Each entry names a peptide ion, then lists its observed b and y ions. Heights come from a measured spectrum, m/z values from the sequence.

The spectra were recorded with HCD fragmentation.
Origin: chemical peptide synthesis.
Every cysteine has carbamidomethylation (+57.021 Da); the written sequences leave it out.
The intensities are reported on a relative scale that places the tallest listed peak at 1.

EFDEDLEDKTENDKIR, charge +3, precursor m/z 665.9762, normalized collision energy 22
	175.119 / 0.08 [y1]
	277.118 / 0.23 [b2]
	392.145 / 0.04 [b3]
	438.233 / 0.05 [y7 2+]
	502.280 / 0.13 [y8 2+]
	559.794 / 0.17 [y9 2+]
	624.315 / 0.26 [y10 2+]
	680.857 / 0.34 [y11 2+]
	738.370 / 0.47 [y12 2+]
	802.892 / 0.28 [y13 2+]
	860.405 / 1.00 [y14 2+]
	933.939 / 0.04 [y15 2+]

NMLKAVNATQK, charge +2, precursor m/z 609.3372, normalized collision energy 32
	147.113 / 0.24 [y1]
	246.091 / 1.00 [b2]
	275.171 / 0.16 [y2]
	359.175 / 0.57 [b3]
	376.219 / 0.14 [y3]
	386.213 / 0.02 [b7 2+]
	421.731 / 0.05 [b8 2+]
	430.253 / 0.20 [y8 2+]
	447.256 / 0.09 [y4]
	472.255 / 0.03 [b9 2+]
	486.795 / 0.28 [y9 2+]
	552.316 / 0.16 [y10 2+]
	558.307 / 0.15 [b5]
	561.299 / 0.25 [y5]
	657.375 / 0.09 [b6]
	660.367 / 0.33 [y6]
	731.405 / 0.98 [y7]
	771.418 / 0.04 [b7]
	842.455 / 0.13 [b8]
	859.500 / 0.84 [y8]
	943.503 / 0.05 [b9]
	972.584 / 0.42 [y9]
	1071.562 / 0.04 [b10]
	1103.624 / 0.01 [y10]

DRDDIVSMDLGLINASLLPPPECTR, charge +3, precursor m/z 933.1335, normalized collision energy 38
	175.119 / 0.10 [y1]
	276.167 / 0.03 [y2]
	331.650 / 0.05 [y5 2+]
	380.176 / 0.16 [y6 2+]
	387.162 / 0.02 [b3]
	428.703 / 0.06 [y7 2+]
	436.197 / 0.07 [y3]
	502.189 / 0.09 [b4]
	524.224 / 0.04 [b9 2+]
	580.766 / 0.02 [b10 2+]
	615.273 / 0.08 [b5]
	662.293 / 0.25 [y5]
	714.342 / 0.13 [b6]
	759.345 / 0.21 [y6]
	801.374 / 0.06 [b7]
	814.901 / 0.03 [b15 2+]
	856.398 / 1.00 [y7]
	858.417 / 0.13 [b16 2+]
	932.414 / 0.06 [b8]
	969.482 / 0.18 [y8]
	1047.441 / 0.28 [b9]
	1082.566 / 0.04 [y9]
	1160.525 / 0.03 [b10]
	1169.598 / 0.05 [y10]
	1217.547 / 0.28 [b11]
	1240.635 / 0.03 [y11]
	1330.631 / 0.20 [b12]
	1443.715 / 0.04 [b13]

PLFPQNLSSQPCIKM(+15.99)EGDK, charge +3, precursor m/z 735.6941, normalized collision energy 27
	147.113 / 0.03 [y1]
	211.144 / 0.68 [b2]
	319.161 / 0.03 [y3]
	358.213 / 0.34 [b3]
	448.204 / 0.02 [y4]
	455.265 / 0.02 [b4]
	547.254 / 0.19 [y9 2+]
	583.324 / 0.02 [b5]
	595.239 / 0.02 [y5]
	611.284 / 0.03 [y10 2+]
	654.800 / 0.03 [y11 2+]
	697.367 / 0.04 [b6]
	698.316 / 0.08 [y12 2+]
	723.334 / 0.05 [y6]
	754.858 / 0.03 [y13 2+]
	810.451 / 0.03 [b7]
	811.879 / 0.10 [y14 2+]
	836.418 / 0.02 [y7]
	875.909 / 0.05 [y15 2+]
	897.483 / 0.02 [b8]
	924.435 / 1.00 [y16 2+]
	984.515 / 0.01 [b9]
	996.449 / 0.02 [y8]
	997.969 / 0.35 [y17 2+]
	1054.511 / 0.04 [y18 2+]
	1093.502 / 0.20 [y9]
	1112.573 / 0.03 [b10]
	1221.560 / 0.01 [y10]
	1308.592 / 0.02 [y11]
	1395.624 / 0.04 [y12]

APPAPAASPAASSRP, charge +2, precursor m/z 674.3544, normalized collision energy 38
	116.071 / 0.01 [y1]
	169.097 / 0.72 [b2]
	266.150 / 0.73 [b3]
	272.172 / 0.01 [y2]
	337.187 / 0.30 [b4]
	343.185 / 0.02 [y7 2+]
	359.204 / 0.02 [y3]
	386.701 / 0.01 [y8 2+]
	434.240 / 0.03 [b5]
	446.236 / 0.03 [y4]
	457.738 / 0.01 [y10 2+]
	505.277 / 0.03 [b6]
	506.265 / 0.20 [y11 2+]
	517.273 / 0.02 [y5]
	541.783 / 0.02 [y12 2+]
	576.314 / 0.01 [b7]
	588.310 / 0.03 [y6]
	590.309 / 0.05 [y13 2+]
	638.836 / 0.55 [y14 2+]
	663.346 / 0.01 [b8]
	685.363 / 0.28 [y7]
	760.399 / 0.01 [b9]
	772.395 / 0.17 [y8]
	831.436 / 0.01 [b10]
	843.432 / 0.14 [y9]
	914.469 / 0.16 [y10]
	1011.522 / 1.00 [y11]
	1082.559 / 0.21 [y12]
	1179.612 / 0.80 [y13]

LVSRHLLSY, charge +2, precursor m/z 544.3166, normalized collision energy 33
	182.081 / 0.38 [y1]
	213.160 / 0.14 [b2]
	269.113 / 0.71 [y2]
	297.180 / 0.22 [b5 2+]
	353.722 / 0.89 [b6 2+]
	382.197 / 0.06 [y3]
	410.264 / 0.44 [b7 2+]
	438.240 / 0.04 [y7 2+]
	453.780 / 0.36 [b8 2+]
	456.293 / 0.16 [b4]
	487.775 / 0.09 [y8 2+]
	495.281 / 0.02 [y4]
	593.352 / 1.00 [b5]
	632.340 / 0.03 [y5]
	706.436 / 0.90 [b6]
	788.441 / 0.04 [y6]
	819.520 / 0.57 [b7]
	875.473 / 0.83 [y7]
	906.552 / 0.08 [b8]
	974.542 / 0.18 [y8]

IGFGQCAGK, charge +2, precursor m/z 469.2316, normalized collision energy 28
	147.113 / 0.02 [y1]
	171.113 / 0.18 [b2]
	204.134 / 0.06 [y2]
	275.171 / 0.03 [y3]
	282.134 / 0.01 [y5 2+]
	310.645 / 0.01 [y6 2+]
	318.181 / 0.02 [b3]
	375.203 / 0.01 [b4]
	384.179 / 0.31 [y7 2+]
	412.690 / 0.04 [y8 2+]
	435.202 / 0.09 [y4]
	503.261 / 0.01 [b5]
	563.261 / 0.06 [y5]
	620.282 / 0.44 [y6]
	734.329 / 0.01 [b7]
	767.350 / 0.37 [y7]
	791.350 / 0.01 [b8]
	824.372 / 1.00 [y8]

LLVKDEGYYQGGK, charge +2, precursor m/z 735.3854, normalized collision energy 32
	147.113 / 0.10 [y1]
	204.134 / 0.11 [y2]
	227.175 / 0.89 [b2]
	261.156 / 0.38 [y3]
	326.244 / 0.08 [b3]
	389.214 / 0.18 [y4]
	454.339 / 0.03 [b4]
	552.278 / 0.23 [y5]
	569.366 / 0.10 [b5]
	572.767 / 0.65 [y10 2+]
	605.311 / 0.01 [b10 2+]
	622.301 / 0.49 [y11 2+]
	678.843 / 0.17 [y12 2+]
	698.408 / 0.05 [b6]
	715.341 / 0.08 [y6]
	755.430 / 0.02 [b7]
	772.362 / 0.32 [y7]
	901.405 / 0.31 [y8]
	918.493 / 0.08 [b8]
	1016.432 / 1.00 [y9]
	1081.556 / 0.05 [b9]
	1144.527 / 0.62 [y10]
	1209.615 / 0.03 [b10]
	1243.595 / 0.32 [y11]
	1266.636 / 0.01 [b11]
	1356.679 / 0.02 [y12]

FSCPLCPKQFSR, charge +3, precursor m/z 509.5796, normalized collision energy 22
	175.119 / 0.01 [y1]
	235.108 / 0.17 [b2]
	262.151 / 0.01 [y2]
	381.716 / 0.03 [y6 2+]
	395.138 / 0.05 [b3]
	409.219 / 0.01 [y3]
	461.732 / 0.04 [y7 2+]
	492.191 / 0.01 [b4]
	518.274 / 0.03 [y8 2+]
	537.278 / 0.01 [y4]
	566.800 / 1.00 [y9 2+]
	605.275 / 0.01 [b5]
	646.816 / 0.73 [y10 2+]
	690.332 / 0.43 [y11 2+]
	762.426 / 0.03 [y6]
	765.306 / 0.01 [b6]
	922.456 / 0.01 [y7]
	1035.540 / 0.01 [y8]
	1132.593 / 0.01 [y9]

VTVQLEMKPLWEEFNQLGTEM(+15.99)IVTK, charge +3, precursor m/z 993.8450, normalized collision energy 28
	147.113 / 0.11 [y1]
	201.123 / 0.21 [b2]
	248.160 / 0.32 [y2]
	347.229 / 0.21 [y3]
	428.250 / 0.18 [b4]
	460.313 / 0.09 [y4]
	504.276 / 0.03 [y9 2+]
	541.334 / 0.13 [b5]
	607.348 / 0.12 [y5]
	663.368 / 0.03 [b11 2+]
	670.377 / 0.14 [b6]
	727.889 / 0.05 [b12 2+]
	736.391 / 0.12 [y6]
	792.411 / 0.10 [b13 2+]
	801.417 / 0.11 [b7]
	837.439 / 0.16 [y7]
	865.945 / 0.02 [b14 2+]
	894.460 / 1.00 [y8]
	922.966 / 0.04 [b15 2+]
	929.512 / 0.07 [b8]
	977.485 / 0.02 [y16 2+]
	986.995 / 0.16 [b16 2+]
	1007.544 / 0.45 [y9]
	1026.011 / 0.03 [y17 2+]
	1090.059 / 0.03 [y18 2+]
	1135.603 / 0.13 [y10]
	1155.579 / 0.05 [y19 2+]
	1220.100 / 0.04 [y20 2+]
	1249.646 / 0.16 [y11]
	1276.642 / 0.05 [y21 2+]
	1325.729 / 0.08 [b11]
	1340.672 / 0.04 [y22 2+]
	1390.206 / 0.02 [y23 2+]
	1396.714 / 0.06 [y12]
	1454.771 / 0.07 [b12]
	1525.757 / 0.05 [y13]
	1583.814 / 0.08 [b13]
	1654.799 / 0.03 [y14]
	1730.882 / 0.03 [b14]
	1844.925 / 0.02 [b15]